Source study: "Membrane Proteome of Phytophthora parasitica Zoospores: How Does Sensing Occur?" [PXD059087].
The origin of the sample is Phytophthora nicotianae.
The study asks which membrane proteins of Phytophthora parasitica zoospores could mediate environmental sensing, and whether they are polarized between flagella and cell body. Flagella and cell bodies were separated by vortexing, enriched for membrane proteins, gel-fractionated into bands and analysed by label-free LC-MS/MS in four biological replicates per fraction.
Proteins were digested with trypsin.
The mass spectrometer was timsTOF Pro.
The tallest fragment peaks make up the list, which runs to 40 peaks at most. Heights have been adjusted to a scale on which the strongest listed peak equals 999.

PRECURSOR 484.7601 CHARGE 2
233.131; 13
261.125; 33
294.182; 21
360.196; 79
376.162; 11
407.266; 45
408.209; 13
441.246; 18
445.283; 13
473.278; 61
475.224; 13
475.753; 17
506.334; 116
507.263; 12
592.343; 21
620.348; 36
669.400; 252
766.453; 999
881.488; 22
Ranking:
1. SDPYVIFK - near certain, 99%
Formula: C47H69N9O13
Explained intensity: 96%
Bond coverage: 6 of 7
Identified fragments:
294.18 y2
407.27 y3
506.33 y4
669.40 y5
766.45 y6
881.49 y7
441.25 y7(2+)
475.75 precursor-H2O(2+)
233.13 internal PY-CO
261.13 internal PY
360.20 internal PYV
473.28 internal PYVI
475.22 internal DPYV
620.35 internal PYVIF